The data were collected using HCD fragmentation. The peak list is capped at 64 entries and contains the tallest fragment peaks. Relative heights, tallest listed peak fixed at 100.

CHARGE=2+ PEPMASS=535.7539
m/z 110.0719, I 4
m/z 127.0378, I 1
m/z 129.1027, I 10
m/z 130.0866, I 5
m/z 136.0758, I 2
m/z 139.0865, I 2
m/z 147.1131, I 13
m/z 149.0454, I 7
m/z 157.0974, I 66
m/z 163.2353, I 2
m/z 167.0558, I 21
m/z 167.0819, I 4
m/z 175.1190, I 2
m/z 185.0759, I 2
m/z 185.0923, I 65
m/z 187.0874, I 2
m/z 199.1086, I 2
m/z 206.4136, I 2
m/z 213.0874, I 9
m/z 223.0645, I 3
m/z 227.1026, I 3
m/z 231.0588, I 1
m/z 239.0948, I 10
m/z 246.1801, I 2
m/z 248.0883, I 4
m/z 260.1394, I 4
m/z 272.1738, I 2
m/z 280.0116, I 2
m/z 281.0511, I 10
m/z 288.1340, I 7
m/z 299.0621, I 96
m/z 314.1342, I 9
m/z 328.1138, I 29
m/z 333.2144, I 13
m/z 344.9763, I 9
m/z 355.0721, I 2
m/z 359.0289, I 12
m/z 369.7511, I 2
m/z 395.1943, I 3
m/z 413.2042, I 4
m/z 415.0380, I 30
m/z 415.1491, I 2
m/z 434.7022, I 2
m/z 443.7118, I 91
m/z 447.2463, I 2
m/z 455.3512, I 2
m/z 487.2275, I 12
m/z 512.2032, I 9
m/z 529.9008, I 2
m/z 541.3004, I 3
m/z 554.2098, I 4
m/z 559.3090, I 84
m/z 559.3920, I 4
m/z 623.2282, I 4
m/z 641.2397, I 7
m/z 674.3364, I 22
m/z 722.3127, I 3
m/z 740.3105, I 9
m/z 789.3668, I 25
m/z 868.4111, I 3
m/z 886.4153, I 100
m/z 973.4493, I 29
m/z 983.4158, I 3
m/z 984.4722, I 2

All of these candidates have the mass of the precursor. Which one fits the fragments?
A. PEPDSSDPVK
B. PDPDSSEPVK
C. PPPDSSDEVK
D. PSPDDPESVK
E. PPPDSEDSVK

D, i.e. PSPDDPESVK.

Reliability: almost certain
Fragment matches: 147.1131: y1; 246.1801: y2; 333.2144: y3; 559.3090: y5; 674.3364: y6; 789.3668: y7; 886.4153: y8; 443.7118: y8^2; 973.4493: y9; 487.2275: y9^2; 185.0923: b2; 512.2032: b5; 129.1027: y1-H2O; 130.0866: y1-NH3; 541.3004: y5-H2O; 868.4111: y8-H2O; 434.7022: y8-H2O^2; 167.0819: b2-H2O; 157.0974: a2; 199.1086: internal-PE-CO; 213.0874: internal-PD; 227.1026: internal-PE; 314.1342: internal-PES; 328.1138: internal-PDD; 413.2042: internal-PESV; 415.1491: internal-SPDD; 554.2098: internal-PDDPE; 641.2397: internal-PDDPES